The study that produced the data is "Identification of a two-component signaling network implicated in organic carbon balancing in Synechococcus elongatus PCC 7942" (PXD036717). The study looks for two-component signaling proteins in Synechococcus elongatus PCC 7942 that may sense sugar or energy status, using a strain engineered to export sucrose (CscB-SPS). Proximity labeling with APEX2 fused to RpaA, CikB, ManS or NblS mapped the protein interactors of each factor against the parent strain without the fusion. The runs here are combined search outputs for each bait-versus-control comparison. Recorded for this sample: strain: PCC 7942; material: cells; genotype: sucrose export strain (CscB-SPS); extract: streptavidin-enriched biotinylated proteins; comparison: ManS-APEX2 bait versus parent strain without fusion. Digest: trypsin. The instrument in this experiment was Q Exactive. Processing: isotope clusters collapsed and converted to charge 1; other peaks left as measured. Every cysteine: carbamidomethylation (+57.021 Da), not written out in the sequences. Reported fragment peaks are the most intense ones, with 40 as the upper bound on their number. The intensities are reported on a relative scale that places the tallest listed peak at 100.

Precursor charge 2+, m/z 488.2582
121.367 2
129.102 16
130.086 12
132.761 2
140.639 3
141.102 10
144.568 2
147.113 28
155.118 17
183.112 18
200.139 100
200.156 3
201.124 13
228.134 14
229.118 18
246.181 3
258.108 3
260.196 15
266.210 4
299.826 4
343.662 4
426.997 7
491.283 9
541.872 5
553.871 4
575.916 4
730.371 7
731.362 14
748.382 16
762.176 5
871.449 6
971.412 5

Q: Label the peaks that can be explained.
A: 147.113 [y1 +K], 246.181 [y2 +V], 491.283 [y5 +GST], 748.382 [y7 +QE], 228.134 [b2 +NI], 129.102 [y1-H2O], 130.086 [y1-NH3], 730.371 [y7-H2O], 731.362 [y7-NH3], 200.139 [a2], 183.112 [internal TV-H2O], 201.124 [internal TV], 258.108 [internal QE]

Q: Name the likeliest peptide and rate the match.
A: NIQEGSTVK
Reliability: near certain

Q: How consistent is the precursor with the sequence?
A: m/z (calc) = 488.2589; error = -1.5 ppm.

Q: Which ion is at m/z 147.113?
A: Assignment for m/z 147.113: y1, i.e. the last residue (K), charge 1+.

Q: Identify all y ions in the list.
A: y1, y2, y5 and y7.

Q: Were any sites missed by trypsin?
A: There are none.